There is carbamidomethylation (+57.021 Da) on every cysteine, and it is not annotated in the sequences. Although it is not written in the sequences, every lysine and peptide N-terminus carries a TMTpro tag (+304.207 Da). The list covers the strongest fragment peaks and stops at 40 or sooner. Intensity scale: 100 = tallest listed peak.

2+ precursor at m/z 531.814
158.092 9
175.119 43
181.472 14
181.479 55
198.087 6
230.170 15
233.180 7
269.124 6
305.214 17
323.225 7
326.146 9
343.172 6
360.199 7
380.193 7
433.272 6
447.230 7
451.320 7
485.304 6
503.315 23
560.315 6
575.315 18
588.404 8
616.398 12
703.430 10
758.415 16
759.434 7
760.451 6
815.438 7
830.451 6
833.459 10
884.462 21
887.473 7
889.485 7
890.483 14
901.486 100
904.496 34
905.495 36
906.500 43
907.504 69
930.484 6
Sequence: PTLSGQR - 99%
PTMs: only the fixed ones
Elemental formula: C39[13C]7H80N12[15N]2O14
Monoisotopic mass: 1061.6154 Da
Bonds covered: 5 of 6
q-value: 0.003
Assignments: 158.092 [y1-NH3], 175.119 [y1], 305.214 [cleaved tag], 343.172 [y3-NH3], 360.199 [y3], 447.230 [y4], 485.304 [b2-H2O], 503.315 [b2], 560.315 [y5], 588.404 [a3], 616.398 [b3], 703.430 [b4], 760.451 [b5]

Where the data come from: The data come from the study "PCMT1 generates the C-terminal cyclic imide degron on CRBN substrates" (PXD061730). Species listed for the study: Homo sapiens and Mus musculus. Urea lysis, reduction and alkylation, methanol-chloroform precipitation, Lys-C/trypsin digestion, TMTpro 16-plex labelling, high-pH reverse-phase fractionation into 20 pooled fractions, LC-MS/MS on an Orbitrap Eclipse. Sample conditions: run type: fraction series; material: hippocampus; tmt channels: wild type and Crbn knockout mice (4 each); fraction: 10. Proteins were cut into peptides with trypsin. The mass spectrometer used was Orbitrap Eclipse, with HCD as the fragmentation method.